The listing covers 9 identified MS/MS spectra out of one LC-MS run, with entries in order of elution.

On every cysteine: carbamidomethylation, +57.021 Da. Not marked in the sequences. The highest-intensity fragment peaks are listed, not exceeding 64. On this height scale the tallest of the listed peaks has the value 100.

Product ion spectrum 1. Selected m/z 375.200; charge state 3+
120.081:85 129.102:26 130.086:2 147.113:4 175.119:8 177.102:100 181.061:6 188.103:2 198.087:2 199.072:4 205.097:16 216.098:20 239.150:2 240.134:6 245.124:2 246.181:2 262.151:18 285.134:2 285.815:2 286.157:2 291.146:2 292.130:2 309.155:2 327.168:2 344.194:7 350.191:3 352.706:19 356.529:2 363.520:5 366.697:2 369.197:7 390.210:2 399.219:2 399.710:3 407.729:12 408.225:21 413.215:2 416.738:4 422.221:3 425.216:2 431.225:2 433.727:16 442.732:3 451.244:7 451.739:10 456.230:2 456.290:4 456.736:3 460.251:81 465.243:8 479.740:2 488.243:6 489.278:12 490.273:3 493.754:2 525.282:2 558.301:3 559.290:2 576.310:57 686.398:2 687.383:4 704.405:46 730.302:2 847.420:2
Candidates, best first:
#1 GFSQKSNLSR (0.99)
Formula: C47H78N16O16
Labelled peaks: 120.081 = immonium F | 175.119 = y1 | 177.102 = a2 | 188.103 = int. SQ-CO | 198.087 = int. SQ-H2O | 205.097 = b2 | 216.098 = int. SQ | 245.124 = y2-NH3 | 262.151 = y2 | 292.130 = b3 | 309.155 = b6-H2O++ | 344.194 = y6-NH3++ | 352.706 = y6++ | 369.197 = prec-H2O+++ | 407.729 = y7-H2O++ | 408.225 = y7-NH3++ | 416.738 = y7++ | 431.225 = int. SQKS | 451.244 = y8-H2O++ | 451.739 = y8-NH3++ | 460.251 = y8++ | 489.278 = y4 | 558.301 = y5-H2O | 576.310 = y5 | 686.398 = y6-H2O | 687.383 = y6-NH3 | 704.405 = y6

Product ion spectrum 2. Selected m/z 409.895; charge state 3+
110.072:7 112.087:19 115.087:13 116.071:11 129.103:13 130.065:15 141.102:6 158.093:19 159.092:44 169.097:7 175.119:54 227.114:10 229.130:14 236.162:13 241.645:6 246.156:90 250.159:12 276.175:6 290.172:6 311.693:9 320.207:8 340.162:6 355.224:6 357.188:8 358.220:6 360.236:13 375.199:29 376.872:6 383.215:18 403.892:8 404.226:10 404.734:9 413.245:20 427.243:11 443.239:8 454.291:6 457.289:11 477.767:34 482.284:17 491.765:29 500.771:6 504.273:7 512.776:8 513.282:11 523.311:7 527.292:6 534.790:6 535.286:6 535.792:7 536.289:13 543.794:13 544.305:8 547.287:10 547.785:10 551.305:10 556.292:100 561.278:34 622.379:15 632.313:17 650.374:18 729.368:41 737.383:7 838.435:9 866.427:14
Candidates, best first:
#1 VSRRPAWEAR (0.99)
Formula: C53H86N20O14
Labelled peaks: 112.087 = immonium R-NH3 | 158.093 = y1-NH3 | 159.092 = immonium W | 169.097 = b2-H2O | 175.119 = y1 | 229.130 = y2-NH3 | 241.645 = b4-NH3++ | 246.156 = y2 | 250.159 = b4++ | 290.172 = b5-NH3++ | 357.188 = y3-H2O | 375.199 = y3 | 376.872 = y9+++ | 403.892 = prec-H2O+++ | 404.226 = prec-H2O+++ isotope | 427.243 = b7++ | 443.239 = y7++ | 482.284 = b4-NH3 | 491.765 = b8++ | 512.776 = y8-NH3++ | 556.292 = y9-NH3++ | 561.278 = y4 | 632.313 = y5 | 650.374 = b6-NH3 | 729.368 = y6

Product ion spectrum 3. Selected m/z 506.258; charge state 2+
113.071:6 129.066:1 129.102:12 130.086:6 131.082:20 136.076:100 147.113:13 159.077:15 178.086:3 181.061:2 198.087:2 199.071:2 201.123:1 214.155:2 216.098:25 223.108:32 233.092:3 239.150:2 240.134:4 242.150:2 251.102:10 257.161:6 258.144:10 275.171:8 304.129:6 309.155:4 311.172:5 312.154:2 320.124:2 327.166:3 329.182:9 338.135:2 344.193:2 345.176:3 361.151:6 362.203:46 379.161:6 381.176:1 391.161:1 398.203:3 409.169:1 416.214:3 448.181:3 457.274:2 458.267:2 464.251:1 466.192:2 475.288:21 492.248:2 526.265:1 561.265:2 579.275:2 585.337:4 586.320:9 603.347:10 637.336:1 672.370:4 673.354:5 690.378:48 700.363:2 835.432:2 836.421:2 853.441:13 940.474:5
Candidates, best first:
#1 ASYSQISQK (0.99)
Formula: C43H70N12O16
Labelled peaks: 129.102 = y1-H2O | 130.086 = y1-NH3 | 131.082 = a2 | 136.076 = immonium Y | 147.113 = y1 | 159.077 = b2 | 198.087 = int. SQ-H2O | 201.123 = int. IS | 214.155 = int. QI-CO | 216.098 = int. SQ | 223.108 = int. SY-CO | 233.092 = int. SY-H2O | 242.150 = int. QI | 251.102 = int. SY | 257.161 = y2-H2O | 258.144 = y2-NH3 | 275.171 = y2 | 304.129 = b3-H2O | 311.172 = int. SQI-H2O | 320.124 = int. SYS-H2O | 329.182 = int. SQI | 338.135 = int. SYS | 344.193 = y3-H2O | 345.176 = y3-NH3 | 361.151 = int. YSQ-H2O | 362.203 = y3 | 379.161 = int. YSQ | 381.176 = a4 | 391.161 = b4-H2O | 409.169 = b4 | 416.214 = int. SQIS | 457.274 = y4-H2O | 466.192 = int. SYSQ | 475.288 = y4 | 492.248 = int. YSQI | 585.337 = y5-H2O | 586.320 = y5-NH3 | 603.347 = y5 | 672.370 = y6-H2O | 673.354 = y6-NH3 | 690.378 = y6 | 835.432 = y7-H2O | 836.421 = y7-NH3 | 853.441 = y7 | 940.474 = y8

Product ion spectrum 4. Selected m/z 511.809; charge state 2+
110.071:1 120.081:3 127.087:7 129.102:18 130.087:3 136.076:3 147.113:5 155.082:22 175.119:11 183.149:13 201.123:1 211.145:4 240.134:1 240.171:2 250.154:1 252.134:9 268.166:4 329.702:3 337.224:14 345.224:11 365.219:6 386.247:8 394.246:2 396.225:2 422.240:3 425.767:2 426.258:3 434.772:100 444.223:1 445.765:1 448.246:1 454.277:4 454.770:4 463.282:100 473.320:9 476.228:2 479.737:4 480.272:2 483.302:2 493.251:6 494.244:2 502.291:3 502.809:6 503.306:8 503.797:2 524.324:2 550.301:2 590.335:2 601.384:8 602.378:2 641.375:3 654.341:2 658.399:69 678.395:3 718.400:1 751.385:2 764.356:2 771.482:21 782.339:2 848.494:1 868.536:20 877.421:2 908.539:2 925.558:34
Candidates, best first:
#1 PGPLGQKGLR (0.99)
Formula: C45H79N15O12
Labelled peaks: 127.087 = a2 | 155.082 = b2 | 175.119 = y1 | 183.149 = int. PL-CO | 211.145 = int. PL | 252.134 = b3 | 268.166 = int. GPL | 329.702 = y6++ | 337.224 = a4 | 345.224 = y3 | 365.219 = b4 | 386.247 = y7++ | 394.246 = a5 | 396.225 = int. PLGQ | 422.240 = b5 | 426.258 = y8-NH3++ | 434.772 = y8++ | 454.770 = y9-NH3++ | 463.282 = y9++ | 473.320 = y4 | 502.809 = prec-H2O++ | 550.301 = b6 | 601.384 = y5 | 641.375 = y6-NH3 | 658.399 = y6 | 678.395 = b7 | 771.482 = y7 | 848.494 = b9 | 868.536 = y8 | 908.539 = y9-NH3 | 925.558 = y9

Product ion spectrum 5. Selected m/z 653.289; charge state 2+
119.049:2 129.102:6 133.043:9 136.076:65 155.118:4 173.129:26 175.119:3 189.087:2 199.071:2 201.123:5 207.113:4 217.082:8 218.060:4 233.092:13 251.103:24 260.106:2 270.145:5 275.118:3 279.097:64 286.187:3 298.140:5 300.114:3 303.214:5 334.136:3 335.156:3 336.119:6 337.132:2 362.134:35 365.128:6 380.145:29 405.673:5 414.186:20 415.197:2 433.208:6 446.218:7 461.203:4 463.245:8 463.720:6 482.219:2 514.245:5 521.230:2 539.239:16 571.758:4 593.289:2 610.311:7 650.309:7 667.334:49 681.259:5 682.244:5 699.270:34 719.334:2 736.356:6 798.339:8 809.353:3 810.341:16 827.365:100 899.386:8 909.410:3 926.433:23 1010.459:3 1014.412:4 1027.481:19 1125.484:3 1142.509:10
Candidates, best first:
#1 YDTVCGFCRK (0.99)
Formula: C55H84N16O17S2
Labelled peaks: 129.102 = y1-H2O | 133.043 = immonium C(cam) | 136.076 = immonium Y | 173.129 = int. TV-CO | 189.087 = int. DT-CO | 199.071 = int. DT-H2O | 201.123 = int. TV | 217.082 = int. DT | 218.060 = int. CG | 251.103 = a2 | 260.106 = int. VC | 279.097 = b2 | 286.187 = y2-NH3 | 303.214 = y2 | 362.134 = b3-H2O | 365.128 = int. CGF | 380.145 = b3 | 405.673 = y6-NH3++ | 414.186 = y6++ | 446.218 = y3-NH3 | 461.203 = b4-H2O | 463.245 = y3 | 463.720 = y7++ | 514.245 = y8++ | 521.230 = int. GFCR | 571.758 = y9++ | 593.289 = y4-NH3 | 610.311 = y4 | 650.309 = y5-NH3 | 667.334 = y5 | 810.341 = y6-NH3 | 827.365 = y6 | 909.410 = y7-NH3 | 926.433 = y7 | 1010.459 = y8-NH3 | 1027.481 = y8 | 1125.484 = y9-NH3 | 1142.509 = y9

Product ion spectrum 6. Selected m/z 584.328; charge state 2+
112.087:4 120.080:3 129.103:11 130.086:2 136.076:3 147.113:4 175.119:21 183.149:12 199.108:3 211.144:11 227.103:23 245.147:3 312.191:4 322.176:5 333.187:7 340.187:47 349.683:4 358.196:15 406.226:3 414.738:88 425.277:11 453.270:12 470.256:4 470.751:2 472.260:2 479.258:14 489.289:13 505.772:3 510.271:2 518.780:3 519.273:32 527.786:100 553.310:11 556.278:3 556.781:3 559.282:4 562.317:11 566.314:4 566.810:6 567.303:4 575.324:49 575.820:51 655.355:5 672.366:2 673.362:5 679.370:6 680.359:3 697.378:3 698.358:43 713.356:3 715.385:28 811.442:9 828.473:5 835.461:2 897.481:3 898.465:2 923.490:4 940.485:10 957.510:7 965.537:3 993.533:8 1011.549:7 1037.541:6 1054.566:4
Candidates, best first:
#1 LPEIPERGTR (0.99)
Formula: C50H86N16O16
Labelled peaks: 112.087 = immonium R-NH3 | 175.119 = y1 | 183.149 = a2 | 199.108 = int. PE-CO | 211.144 = b2 | 227.103 = int. PE | 312.191 = a3 | 322.176 = b3-H2O | 333.187 = y3 | 340.187 = b3 | 349.683 = y6-NH3++ | 358.196 = y6++ | 406.226 = y7-NH3++ | 414.738 = y7++ | 425.277 = a4 | 453.270 = b4 | 470.256 = y8-H2O++ | 470.751 = y8-NH3++ | 472.260 = y4-NH3 | 479.258 = y8++ | 489.289 = y4 | 518.780 = y9-H2O++ | 519.273 = y9-NH3++ | 527.786 = y9++ | 575.324 = prec-H2O++ | 575.820 = prec-NH3++ | 679.370 = b6 | 697.378 = y6-H2O | 698.358 = y6-NH3 | 715.385 = y6 | 811.442 = y7-NH3 | 828.473 = y7 | 835.461 = b7 | 940.485 = y8-NH3 | 957.510 = y8 | 965.537 = a9 | 993.533 = b9 | 1037.541 = y9-NH3 | 1054.566 = y9

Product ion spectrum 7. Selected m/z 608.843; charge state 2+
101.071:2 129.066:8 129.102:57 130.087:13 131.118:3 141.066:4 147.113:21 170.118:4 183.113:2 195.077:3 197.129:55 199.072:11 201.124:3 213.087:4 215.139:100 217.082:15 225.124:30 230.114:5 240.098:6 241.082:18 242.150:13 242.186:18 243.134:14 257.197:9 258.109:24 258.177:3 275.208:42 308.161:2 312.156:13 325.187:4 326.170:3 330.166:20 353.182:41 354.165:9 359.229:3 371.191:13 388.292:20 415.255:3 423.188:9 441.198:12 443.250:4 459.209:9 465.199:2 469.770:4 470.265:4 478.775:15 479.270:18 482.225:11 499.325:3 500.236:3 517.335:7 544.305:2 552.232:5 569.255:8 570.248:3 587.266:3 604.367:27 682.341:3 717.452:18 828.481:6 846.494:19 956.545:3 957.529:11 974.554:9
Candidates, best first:
#1 ELQELSEIKK (0.99)
Formula: C53H93N13O19
Labelled peaks: 101.071 = immonium Q | 129.102 = y1-H2O | 130.087 = y1-NH3 | 147.113 = y1 | 183.113 = int. LS-H2O | 199.072 = int. SE-H2O | 201.124 = int. LS | 215.139 = a2 | 217.082 = int. SE | 225.124 = b2-H2O | 230.114 = int. QE-CO | 240.098 = int. QE-H2O | 242.150 = int. LQ | 242.186 = int. IK | 243.134 = b2 | 257.197 = y2-H2O | 258.109 = int. QE | 275.208 = y2 | 312.156 = int. ELS-H2O | 330.166 = int. ELS | 353.182 = b3-H2O | 354.165 = b3-NH3 | 359.229 = y6++ | 371.191 = b3 | 388.292 = y3 | 443.250 = int. LSEI | 459.209 = int. ELSE | 478.775 = y8-H2O++ | 479.270 = y8-NH3++ | 482.225 = b4-H2O | 499.325 = y4-H2O | 500.236 = b4 | 517.335 = y4 | 604.367 = y5 | 682.341 = b6-H2O | 717.452 = y6 | 828.481 = y7-H2O | 846.494 = y7 | 956.545 = y8-H2O | 957.529 = y8-NH3 | 974.554 = y8

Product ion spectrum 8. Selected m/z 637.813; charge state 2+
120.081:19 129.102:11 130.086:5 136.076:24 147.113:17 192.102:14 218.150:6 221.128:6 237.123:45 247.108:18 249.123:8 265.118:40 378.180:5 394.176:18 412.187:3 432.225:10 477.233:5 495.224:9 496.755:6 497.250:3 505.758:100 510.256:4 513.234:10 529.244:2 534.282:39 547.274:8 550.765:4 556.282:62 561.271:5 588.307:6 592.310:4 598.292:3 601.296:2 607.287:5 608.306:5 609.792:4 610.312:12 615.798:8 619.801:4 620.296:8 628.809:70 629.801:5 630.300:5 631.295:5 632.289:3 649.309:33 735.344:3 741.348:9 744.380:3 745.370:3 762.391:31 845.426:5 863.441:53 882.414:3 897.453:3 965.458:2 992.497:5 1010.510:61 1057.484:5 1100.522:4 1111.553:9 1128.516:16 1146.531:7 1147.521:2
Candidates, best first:
#1 YTFTIDRCAK (0.99)
Formula: C56H87N15O17S
Labelled peaks: 120.081 = immonium F | 129.102 = y1-H2O | 130.086 = y1-NH3 | 136.076 = immonium Y | 147.113 = y1 | 218.150 = y2 | 221.128 = int. TF-CO | 237.123 = a2 | 247.108 = b2-H2O | 249.123 = int. TF | 265.118 = b2 | 378.180 = y3 | 394.176 = b3-H2O | 412.187 = b3 | 432.225 = y7++ | 477.233 = int. FTID | 495.224 = b4-H2O | 496.755 = y8-H2O++ | 497.250 = y8-NH3++ | 505.758 = y8++ | 513.234 = b4 | 529.244 = b8++ | 534.282 = y4 | 547.274 = y9-H2O++ | 556.282 = y9++ | 608.306 = b5-H2O | 628.809 = prec-H2O++ | 631.295 = y5-H2O | 649.309 = y5 | 741.348 = b6 | 744.380 = y6-H2O | 745.370 = y6-NH3 | 762.391 = y6 | 845.426 = y7-H2O | 863.441 = y7 | 897.453 = b7 | 992.497 = y8-H2O | 1010.510 = y8 | 1057.484 = b8 | 1100.522 = a9 | 1111.553 = y9 | 1128.516 = b9

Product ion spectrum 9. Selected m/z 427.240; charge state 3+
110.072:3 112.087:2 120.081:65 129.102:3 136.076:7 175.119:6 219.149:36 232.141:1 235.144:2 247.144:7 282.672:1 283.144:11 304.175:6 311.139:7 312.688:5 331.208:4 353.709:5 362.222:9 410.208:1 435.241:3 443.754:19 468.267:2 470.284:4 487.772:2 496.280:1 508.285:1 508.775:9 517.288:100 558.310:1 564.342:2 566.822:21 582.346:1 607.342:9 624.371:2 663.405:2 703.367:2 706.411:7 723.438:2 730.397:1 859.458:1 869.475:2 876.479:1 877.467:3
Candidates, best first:
#1 FVFYVHRVGR (0.99)
Formula: C62H90N18O12
Labelled peaks: 110.072 = immonium H | 112.087 = immonium R-NH3 | 120.081 = immonium F | 136.076 = immonium Y | 175.119 = y1 | 219.149 = a2 | 232.141 = y2 | 247.144 = b2 | 283.144 = int. FY-CO | 304.175 = y5-NH3++ | 311.139 = int. FY | 312.688 = y5++ | 331.208 = y3 | 353.709 = y6-NH3++ | 362.222 = y6++ | 410.208 = int. VFY | 435.241 = y7-NH3++ | 443.754 = y7++ | 470.284 = y4-NH3 | 508.775 = y8-NH3++ | 517.288 = y8++ | 558.310 = y9-NH3++ | 566.822 = y9++ | 607.342 = y5-NH3 | 624.371 = y5 | 706.411 = y6-NH3 | 723.438 = y6 | 869.475 = y7-NH3

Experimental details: Conditions of this sample: run type: standard. Fragmentation: HCD. Sample: chemically synthesised peptides.